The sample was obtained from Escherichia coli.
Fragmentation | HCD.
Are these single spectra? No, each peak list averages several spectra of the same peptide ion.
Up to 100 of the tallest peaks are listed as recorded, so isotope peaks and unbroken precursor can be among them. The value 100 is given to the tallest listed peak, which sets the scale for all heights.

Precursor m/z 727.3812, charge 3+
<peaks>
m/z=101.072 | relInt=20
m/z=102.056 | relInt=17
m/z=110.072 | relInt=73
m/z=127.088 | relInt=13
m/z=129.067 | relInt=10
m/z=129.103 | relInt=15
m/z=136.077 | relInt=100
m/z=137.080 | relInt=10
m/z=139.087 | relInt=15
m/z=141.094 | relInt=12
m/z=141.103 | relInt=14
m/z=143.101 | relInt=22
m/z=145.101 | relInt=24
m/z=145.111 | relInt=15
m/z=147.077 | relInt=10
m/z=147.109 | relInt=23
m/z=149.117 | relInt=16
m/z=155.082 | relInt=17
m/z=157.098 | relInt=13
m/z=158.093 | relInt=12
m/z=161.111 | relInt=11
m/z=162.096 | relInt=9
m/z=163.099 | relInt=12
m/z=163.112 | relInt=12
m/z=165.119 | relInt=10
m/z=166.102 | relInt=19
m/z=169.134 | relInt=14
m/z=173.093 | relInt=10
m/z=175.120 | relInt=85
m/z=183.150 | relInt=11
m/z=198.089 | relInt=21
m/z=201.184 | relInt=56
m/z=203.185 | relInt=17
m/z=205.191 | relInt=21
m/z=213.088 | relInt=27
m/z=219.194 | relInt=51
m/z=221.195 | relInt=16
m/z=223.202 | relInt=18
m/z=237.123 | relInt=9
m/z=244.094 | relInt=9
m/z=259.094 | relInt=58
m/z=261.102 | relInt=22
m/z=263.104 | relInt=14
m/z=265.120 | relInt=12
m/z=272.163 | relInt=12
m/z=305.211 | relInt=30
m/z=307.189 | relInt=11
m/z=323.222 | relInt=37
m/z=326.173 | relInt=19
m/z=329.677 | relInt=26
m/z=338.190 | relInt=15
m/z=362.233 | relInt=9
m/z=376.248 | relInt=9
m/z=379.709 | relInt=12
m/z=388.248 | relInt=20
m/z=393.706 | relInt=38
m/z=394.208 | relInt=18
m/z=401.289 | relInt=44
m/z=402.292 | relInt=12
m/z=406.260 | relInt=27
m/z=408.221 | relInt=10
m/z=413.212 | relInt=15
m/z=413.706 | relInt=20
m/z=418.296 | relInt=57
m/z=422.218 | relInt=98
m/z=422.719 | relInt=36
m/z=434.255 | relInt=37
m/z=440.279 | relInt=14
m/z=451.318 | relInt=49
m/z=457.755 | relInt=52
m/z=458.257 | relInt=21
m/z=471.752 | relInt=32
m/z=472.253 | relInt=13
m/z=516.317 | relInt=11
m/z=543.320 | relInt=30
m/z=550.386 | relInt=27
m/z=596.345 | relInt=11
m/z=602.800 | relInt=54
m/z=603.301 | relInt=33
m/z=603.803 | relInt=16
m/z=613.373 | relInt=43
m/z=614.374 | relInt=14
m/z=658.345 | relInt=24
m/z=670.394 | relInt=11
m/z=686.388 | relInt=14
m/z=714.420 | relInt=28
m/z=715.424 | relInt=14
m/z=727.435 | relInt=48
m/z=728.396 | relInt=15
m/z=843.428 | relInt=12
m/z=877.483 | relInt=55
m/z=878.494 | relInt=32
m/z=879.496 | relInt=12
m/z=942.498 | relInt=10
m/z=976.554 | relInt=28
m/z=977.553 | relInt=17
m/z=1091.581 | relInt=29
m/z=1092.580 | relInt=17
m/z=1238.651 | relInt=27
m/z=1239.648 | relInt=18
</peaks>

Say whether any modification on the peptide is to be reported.
Yes (an iTRAQ 8-plex tag on the N-terminus and deamidation on N3).

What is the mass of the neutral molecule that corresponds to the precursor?
First m/z − 1.00728, then × 3: 2179.122 Da.

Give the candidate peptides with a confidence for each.
(itraq8)-THN(deam)QGVFDVYTPDILR
Confidence: secure

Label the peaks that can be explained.
mz,ion
101.072,Q immonium
110.072,H immonium
129.103,int. GV-28
136.077,Y immonium
137.080,Y immonium isotope
157.098,int. GV
158.093,y(1)-17
175.120,y(1)
213.088,int. PD
237.123,int. YT-28
244.094,int. N(deam)Q
263.104,int. FD
265.120,int. YT
272.163,b(2)^2
305.211,cleaved tag
307.189,y(5)^2
326.173,int. PDI
329.677,b(3)^2
393.706,b(4)^2
394.208,b(4)^2 isotope
401.289,y(3)
402.292,y(3) isotope
406.260,b(1)
413.212,b(5)-18^2
413.706,b(5)-17^2
422.218,b(5)^2
422.719,b(5)^2 isotope
471.752,b(6)^2
472.253,b(6)^2 isotope
516.317,y(4)
543.320,b(2)
596.345,y(5)-17
602.800,b(8)^2
603.301,b(8)^2 isotope
603.803,b(8)^2 2nd isotope
613.373,y(5)
614.374,y(5) isotope
658.345,b(3)
714.420,y(6)
715.424,y(6) isotope
843.428,b(5)
877.483,y(7)
878.494,y(7) isotope
879.496,y(7) 2nd isotope
942.498,b(6)
976.554,y(8)
977.553,y(8) isotope
1091.581,y(9)
1092.580,y(9) isotope
1238.651,y(10)
1239.648,y(10) isotope

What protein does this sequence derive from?
Formate acetyltransferase 1 (pflB, P09373), residues 144 to 159.

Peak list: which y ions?
y1, y3, y4, y5, y6, y7, y8, y9 and y10.